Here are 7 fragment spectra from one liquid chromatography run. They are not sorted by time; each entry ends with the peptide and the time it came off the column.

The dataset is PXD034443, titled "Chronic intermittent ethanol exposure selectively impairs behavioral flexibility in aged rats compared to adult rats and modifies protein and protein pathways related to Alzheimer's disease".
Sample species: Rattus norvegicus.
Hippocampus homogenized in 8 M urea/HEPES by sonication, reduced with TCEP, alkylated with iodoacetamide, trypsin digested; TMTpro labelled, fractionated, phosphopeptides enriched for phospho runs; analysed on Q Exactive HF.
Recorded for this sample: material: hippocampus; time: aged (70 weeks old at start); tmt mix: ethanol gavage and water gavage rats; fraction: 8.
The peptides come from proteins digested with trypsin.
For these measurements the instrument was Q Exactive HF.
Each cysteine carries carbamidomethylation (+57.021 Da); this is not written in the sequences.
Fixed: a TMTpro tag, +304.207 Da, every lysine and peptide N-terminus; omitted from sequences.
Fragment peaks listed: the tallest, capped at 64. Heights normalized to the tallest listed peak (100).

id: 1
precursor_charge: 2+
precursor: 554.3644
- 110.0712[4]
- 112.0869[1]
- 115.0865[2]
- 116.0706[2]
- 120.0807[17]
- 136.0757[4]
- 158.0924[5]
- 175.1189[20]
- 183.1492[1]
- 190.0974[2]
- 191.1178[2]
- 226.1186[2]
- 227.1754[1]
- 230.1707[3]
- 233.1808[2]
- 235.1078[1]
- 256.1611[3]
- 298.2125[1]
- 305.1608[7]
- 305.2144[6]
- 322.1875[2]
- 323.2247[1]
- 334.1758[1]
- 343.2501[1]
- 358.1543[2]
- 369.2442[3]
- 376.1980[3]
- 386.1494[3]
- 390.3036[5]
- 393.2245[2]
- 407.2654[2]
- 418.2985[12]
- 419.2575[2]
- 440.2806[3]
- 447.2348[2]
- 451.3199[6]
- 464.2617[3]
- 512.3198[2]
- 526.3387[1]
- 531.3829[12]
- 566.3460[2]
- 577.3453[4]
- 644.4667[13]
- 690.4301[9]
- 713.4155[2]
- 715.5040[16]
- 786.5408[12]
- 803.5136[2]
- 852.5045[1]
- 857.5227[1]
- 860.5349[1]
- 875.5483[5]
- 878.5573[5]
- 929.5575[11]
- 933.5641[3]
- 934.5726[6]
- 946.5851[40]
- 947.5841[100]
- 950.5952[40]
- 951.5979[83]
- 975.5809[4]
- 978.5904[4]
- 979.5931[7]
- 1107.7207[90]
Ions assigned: [(175.12, "y1 +R"), (322.19, "y2 +F"), (393.22, "y3 +A"), (464.26, "y4 +A"), (577.35, "y5 +L"), (690.43, "y6 +I"), (418.30, "b1 +I"), (531.38, "b2 +I"), (644.47, "b3 +L"), (715.50, "b4 +A"), (786.54, "b5 +A"), (158.09, "y1-NH3"), (305.16, "y2-NH3"), (376.20, "y3-NH3"), (447.23, "y4-NH3"), (390.30, "a1"), (1107.72, "precursor"), (298.21, "int(ILA)"), (112.09, "imm R-NH3"), (120.08, "imm F"), (305.21, "whole tag")]
Putative IDs:
- IILAAFR (0.99)
RT (min): 81.3

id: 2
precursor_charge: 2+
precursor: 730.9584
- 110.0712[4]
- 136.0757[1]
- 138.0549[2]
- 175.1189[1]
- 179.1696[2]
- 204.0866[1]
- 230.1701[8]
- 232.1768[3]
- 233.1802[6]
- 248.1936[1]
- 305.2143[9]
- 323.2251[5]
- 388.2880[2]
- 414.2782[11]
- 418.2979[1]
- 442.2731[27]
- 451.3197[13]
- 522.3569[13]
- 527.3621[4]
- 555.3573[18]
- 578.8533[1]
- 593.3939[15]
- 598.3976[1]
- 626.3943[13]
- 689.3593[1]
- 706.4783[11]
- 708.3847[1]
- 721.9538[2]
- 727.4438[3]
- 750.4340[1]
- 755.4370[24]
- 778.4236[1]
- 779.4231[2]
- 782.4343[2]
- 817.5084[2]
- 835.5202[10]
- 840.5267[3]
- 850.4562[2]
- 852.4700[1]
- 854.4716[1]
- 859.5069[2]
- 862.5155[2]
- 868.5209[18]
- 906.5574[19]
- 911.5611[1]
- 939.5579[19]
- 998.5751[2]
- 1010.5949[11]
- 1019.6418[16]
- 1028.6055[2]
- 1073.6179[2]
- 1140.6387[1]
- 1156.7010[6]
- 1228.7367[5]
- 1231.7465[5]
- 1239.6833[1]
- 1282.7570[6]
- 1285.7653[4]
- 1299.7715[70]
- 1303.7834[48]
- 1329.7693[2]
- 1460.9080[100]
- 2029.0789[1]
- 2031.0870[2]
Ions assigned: [(451.32, "y1 +K"), (522.36, "y2 +A"), (593.39, "y3 +A"), (706.48, "y4 +L"), (835.52, "y5 +E"), (906.56, "y6 +A"), (1019.64, "y7 +L"), (442.27, "b1 +H"), (555.36, "b2 +L"), (626.39, "b3 +A"), (755.44, "b4 +E"), (868.52, "b5 +L"), (939.56, "b6 +A"), (1010.59, "b7 +A"), (817.51, "y5-H2O"), (414.28, "a1"), (527.36, "a2"), (598.40, "a3"), (727.44, "a4"), (840.53, "a5"), (911.56, "a6"), (721.95, "precursor-H2O++"), (1460.91, "precursor"), (110.07, "imm H"), (305.21, "whole tag")]
Putative IDs:
- HLAELAAK (0.99)
RT (min): 43.4

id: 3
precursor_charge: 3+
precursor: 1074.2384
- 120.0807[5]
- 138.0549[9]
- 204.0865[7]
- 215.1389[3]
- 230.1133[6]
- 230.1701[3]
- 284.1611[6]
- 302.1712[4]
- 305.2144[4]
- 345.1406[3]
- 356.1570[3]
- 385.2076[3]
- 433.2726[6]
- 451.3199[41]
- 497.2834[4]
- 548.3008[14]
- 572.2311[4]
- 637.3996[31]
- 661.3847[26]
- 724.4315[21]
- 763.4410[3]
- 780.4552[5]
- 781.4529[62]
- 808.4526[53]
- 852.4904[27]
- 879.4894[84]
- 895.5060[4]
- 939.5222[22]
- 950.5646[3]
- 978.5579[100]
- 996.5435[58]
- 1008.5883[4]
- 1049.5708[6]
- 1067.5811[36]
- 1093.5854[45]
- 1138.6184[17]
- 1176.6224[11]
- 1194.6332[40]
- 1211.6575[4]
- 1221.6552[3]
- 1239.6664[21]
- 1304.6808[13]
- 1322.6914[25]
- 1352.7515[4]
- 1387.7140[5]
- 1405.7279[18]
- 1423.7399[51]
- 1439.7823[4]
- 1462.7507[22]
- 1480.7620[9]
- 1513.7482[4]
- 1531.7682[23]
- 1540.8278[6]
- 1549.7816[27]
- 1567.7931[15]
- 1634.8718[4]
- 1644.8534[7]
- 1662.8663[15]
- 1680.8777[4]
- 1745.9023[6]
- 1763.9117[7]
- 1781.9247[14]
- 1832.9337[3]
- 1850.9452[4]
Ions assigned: [(451.32, "y1 +K"), (637.40, "y2 +W"), (724.43, "y3 +S"), (781.45, "y4 +G"), (852.49, "y5 +A"), (939.52, "y6 +S"), (996.54, "y7 +G"), (1067.58, "y8 +A"), (1138.62, "y9 +A"), (1239.67, "y10 +T"), (1352.75, "y11 +L"), (1439.78, "y12 +S"), (1540.83, "y13 +T"), (433.27, "b1 +Q"), (548.30, "b2 +D"), (661.38, "b3 +L"), (808.45, "b4 +F"), (879.49, "b5 +A"), (978.56, "b6 +V"), (1093.59, "b7 +D"), (1194.63, "b8 +T"), (1322.69, "b9 +Q"), (1423.74, "b10 +T"), (1480.76, "b11 +G"), (1567.79, "b12 +S"), (1680.88, "b13 +I"), (1781.92, "b14 +T"), (763.44, "y4-H2O"), (1049.57, "y8-H2O"), (1221.66, "y10-H2O"), (1176.62, "b8-H2O"), (1304.68, "b9-H2O"), (1405.73, "b10-H2O"), (1462.75, "b11-H2O"), (1549.78, "b12-H2O"), (1662.87, "b13-H2O"), (1763.91, "b14-H2O"), (1850.95, "b15-H2O"), (780.46, "a4"), (950.56, "a6"), (215.14, "int(IT)"), (230.11, "int(TQ)"), (284.16, "int(SIT-H2O)"), (302.17, "int(SIT)"), (345.14, "int(DTQ)"), (120.08, "imm F"), (305.21, "whole tag")]
Putative IDs:
- QDLFAVDTQTGSITSLTAAGSAGSWK (0.99)
RT (min): 92.7

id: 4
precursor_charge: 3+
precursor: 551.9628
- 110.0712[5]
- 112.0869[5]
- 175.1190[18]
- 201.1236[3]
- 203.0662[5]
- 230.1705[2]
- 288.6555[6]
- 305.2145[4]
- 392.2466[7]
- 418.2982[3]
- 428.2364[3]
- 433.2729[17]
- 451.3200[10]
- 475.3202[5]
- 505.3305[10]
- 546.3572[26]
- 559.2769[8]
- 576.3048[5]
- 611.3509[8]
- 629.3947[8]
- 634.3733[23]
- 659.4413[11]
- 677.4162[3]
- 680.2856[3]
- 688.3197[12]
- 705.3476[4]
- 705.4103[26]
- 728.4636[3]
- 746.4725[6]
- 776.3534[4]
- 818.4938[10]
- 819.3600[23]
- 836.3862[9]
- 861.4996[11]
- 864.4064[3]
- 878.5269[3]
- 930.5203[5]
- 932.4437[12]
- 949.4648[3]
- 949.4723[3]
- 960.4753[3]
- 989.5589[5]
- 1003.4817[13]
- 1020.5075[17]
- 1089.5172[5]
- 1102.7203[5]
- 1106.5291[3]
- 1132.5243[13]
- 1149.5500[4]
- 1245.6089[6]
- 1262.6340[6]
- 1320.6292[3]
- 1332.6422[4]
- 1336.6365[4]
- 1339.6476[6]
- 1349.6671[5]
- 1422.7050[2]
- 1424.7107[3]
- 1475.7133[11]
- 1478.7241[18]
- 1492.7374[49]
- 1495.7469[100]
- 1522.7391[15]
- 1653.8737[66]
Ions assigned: [(175.12, "y1 +R"), (576.30, "y4 +MNR"), (288.66, "y4++"), (705.35, "y5 +E"), (836.39, "y6 +M"), (949.47, "y7 +L"), (1020.51, "y8 +A"), (1149.55, "y9 +E"), (1262.63, "y10 +I"), (392.25, "b1 +S"), (505.33, "b2 +I"), (634.37, "b3 +E"), (705.41, "b4 +A"), (818.49, "b5 +L"), (428.24, "y3-NH3"), (559.28, "y4-NH3"), (688.32, "y5-NH3"), (819.36, "y6-NH3"), (932.44, "y7-NH3"), (1003.48, "y8-NH3"), (1132.52, "y9-NH3"), (1245.61, "y10-NH3"), (677.42, "a4"), (1653.87, "precursor"), (112.09, "imm R-NH3"), (305.21, "whole tag")]
Putative IDs:
- SIEALMEMNRR (0.99)
RT (min): 61.6

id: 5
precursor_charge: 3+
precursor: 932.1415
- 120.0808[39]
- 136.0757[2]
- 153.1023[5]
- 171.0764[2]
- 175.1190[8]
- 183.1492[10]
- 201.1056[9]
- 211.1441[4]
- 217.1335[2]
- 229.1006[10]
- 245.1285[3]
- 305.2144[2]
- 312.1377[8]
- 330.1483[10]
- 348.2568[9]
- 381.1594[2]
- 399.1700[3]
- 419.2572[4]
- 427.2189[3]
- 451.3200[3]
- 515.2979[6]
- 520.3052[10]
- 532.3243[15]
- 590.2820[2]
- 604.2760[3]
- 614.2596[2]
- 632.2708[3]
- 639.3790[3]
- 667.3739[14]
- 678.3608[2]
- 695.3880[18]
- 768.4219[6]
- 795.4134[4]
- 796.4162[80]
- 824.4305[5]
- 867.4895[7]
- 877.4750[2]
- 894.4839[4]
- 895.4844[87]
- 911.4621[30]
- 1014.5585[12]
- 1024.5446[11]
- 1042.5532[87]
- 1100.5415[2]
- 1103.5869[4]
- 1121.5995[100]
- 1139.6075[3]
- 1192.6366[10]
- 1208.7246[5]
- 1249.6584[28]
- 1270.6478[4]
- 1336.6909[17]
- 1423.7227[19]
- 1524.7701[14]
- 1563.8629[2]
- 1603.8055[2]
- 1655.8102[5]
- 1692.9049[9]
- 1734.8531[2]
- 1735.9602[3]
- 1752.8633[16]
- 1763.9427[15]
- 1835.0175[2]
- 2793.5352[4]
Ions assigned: [(175.12, "y1 +R"), (532.32, "y4 +PFI"), (695.39, "y5 +Y"), (824.43, "y6 +E"), (911.46, "y7 +S"), (1024.54, "y8 +I"), (1121.60, "y9 +P"), (1192.64, "y10 +A"), (1249.66, "y11 +G"), (1336.69, "y12 +S"), (1423.72, "y13 +S"), (1524.77, "y14 +T"), (1655.81, "y15 +M"), (1752.86, "y16 +P"), (419.26, "b1 +N"), (520.31, "b2 +T"), (667.37, "b3 +F"), (796.42, "b4 +E"), (895.48, "b5 +V"), (1042.55, "b6 +F"), (1139.61, "b7 +P"), (1270.65, "b8 +M"), (515.30, "y4-NH3"), (678.36, "y5-NH3"), (1103.59, "y9-H2O"), (1734.85, "y16-H2O"), (877.48, "b5-H2O"), (639.38, "a3"), (768.42, "a4"), (867.49, "a5"), (1014.56, "a6"), (183.15, "int(PI-CO)"), (201.11, "int(PM-CO)"), (211.14, "int(PI)"), (217.13, "int(FP-CO)"), (229.10, "int(PM)"), (245.13, "int(FP)"), (312.14, "int(PMT-H2O)"), (330.15, "int(PMT)"), (427.22, "int(PISE)"), (590.28, "int(PISEY)"), (120.08, "imm F"), (136.08, "imm Y"), (305.21, "whole tag")]
Putative IDs:
- NTFEVFPMTSSGAPISEYPFIR (0.99)
RT (min): 98.0

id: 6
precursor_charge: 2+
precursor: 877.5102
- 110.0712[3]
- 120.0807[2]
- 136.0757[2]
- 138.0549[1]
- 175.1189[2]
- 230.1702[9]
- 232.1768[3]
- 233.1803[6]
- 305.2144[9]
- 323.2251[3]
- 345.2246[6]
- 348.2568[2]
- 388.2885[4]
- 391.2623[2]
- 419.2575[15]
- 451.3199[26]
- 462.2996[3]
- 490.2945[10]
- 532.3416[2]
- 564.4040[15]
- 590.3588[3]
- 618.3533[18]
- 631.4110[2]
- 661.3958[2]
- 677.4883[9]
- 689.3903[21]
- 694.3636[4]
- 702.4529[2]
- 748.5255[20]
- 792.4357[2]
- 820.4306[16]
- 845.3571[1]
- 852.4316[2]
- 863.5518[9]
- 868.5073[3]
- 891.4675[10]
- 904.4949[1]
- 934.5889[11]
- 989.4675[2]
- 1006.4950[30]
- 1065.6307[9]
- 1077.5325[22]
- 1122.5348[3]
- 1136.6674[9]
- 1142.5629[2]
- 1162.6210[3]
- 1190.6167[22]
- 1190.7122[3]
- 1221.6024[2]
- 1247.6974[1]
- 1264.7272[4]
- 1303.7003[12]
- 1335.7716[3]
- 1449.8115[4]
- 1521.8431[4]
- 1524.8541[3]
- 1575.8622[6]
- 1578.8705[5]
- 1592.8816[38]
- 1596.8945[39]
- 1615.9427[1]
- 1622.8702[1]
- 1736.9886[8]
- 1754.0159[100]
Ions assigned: [(451.32, "y1 +K"), (564.40, "y2 +L"), (677.49, "y3 +L"), (748.53, "y4 +A"), (863.55, "y5 +D"), (934.59, "y6 +A"), (1065.63, "y7 +M"), (1136.67, "y8 +A"), (1264.73, "y9 +Q"), (1335.77, "y10 +A"), (419.26, "b1 +N"), (490.29, "b2 +A"), (618.35, "b3 +Q"), (689.39, "b4 +A"), (820.43, "b5 +M"), (891.47, "b6 +A"), (1006.50, "b7 +D"), (1077.53, "b8 +A"), (1190.62, "b9 +L"), (1303.70, "b10 +L"), (1247.70, "y9-NH3"), (989.47, "b7-NH3"), (391.26, "a1"), (462.30, "a2"), (590.36, "a3"), (661.40, "a4"), (792.44, "a5"), (1162.62, "a9"), (868.51, "precursor-H2O++"), (1754.02, "precursor"), (305.21, "whole tag")]
Putative IDs:
- NAQAMADALLK (0.99)
RT (min): 75.6

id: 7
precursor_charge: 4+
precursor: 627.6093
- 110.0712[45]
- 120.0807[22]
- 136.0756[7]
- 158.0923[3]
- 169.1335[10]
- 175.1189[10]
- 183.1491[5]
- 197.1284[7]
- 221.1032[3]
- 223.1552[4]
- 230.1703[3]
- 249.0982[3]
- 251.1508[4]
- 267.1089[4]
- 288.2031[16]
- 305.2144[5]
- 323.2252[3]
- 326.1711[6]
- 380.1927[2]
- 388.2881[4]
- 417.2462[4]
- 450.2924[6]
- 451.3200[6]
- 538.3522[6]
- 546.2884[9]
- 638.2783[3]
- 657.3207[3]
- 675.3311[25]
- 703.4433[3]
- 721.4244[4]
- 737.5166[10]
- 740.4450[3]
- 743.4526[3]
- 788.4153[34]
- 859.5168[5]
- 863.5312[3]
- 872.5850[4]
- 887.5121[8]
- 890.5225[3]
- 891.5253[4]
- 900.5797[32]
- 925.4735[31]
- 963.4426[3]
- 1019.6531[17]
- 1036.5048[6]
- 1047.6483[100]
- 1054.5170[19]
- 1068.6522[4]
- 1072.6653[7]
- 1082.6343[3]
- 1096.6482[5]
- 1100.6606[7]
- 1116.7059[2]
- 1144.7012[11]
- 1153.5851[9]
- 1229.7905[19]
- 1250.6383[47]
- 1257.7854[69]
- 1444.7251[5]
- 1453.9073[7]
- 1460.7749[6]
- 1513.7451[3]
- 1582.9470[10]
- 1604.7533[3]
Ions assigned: [(175.12, "y1 +R"), (288.20, "y2 +I"), (417.25, "y3 +E"), (546.29, "y4 +E"), (675.33, "y5 +E"), (788.42, "y6 +L"), (925.47, "y7 +H"), (1054.52, "y8 +E"), (1153.59, "y9 +V"), (1250.64, "y10 +P"), (1460.77, "y12 +PI"), (737.52, "b1 +K"), (900.58, "b2 +Y"), (1047.65, "b3 +F"), (1144.70, "b4 +P"), (1257.79, "b5 +I"), (1453.91, "b7 +PV"), (1582.95, "b8 +E"), (158.09, "y1-NH3"), (657.32, "y5-H2O"), (1036.50, "y8-H2O"), (872.59, "a2"), (1019.65, "a3"), (1116.71, "a4"), (1229.79, "a5"), (169.13, "int(PV-CO)"), (197.13, "int(PV)"), (223.16, "int(HL-CO)"), (249.10, "int(EH-H2O)"), (251.15, "int(HL)"), (267.11, "int(EH)"), (326.17, "int(PVE)"), (380.19, "int(EHL)"), (110.07, "imm H"), (120.08, "imm F"), (136.08, "imm Y"), (305.21, "whole tag")]
Putative IDs:
- KYFPIPVEHLEEEIR (0.99)
RT (min): 73.8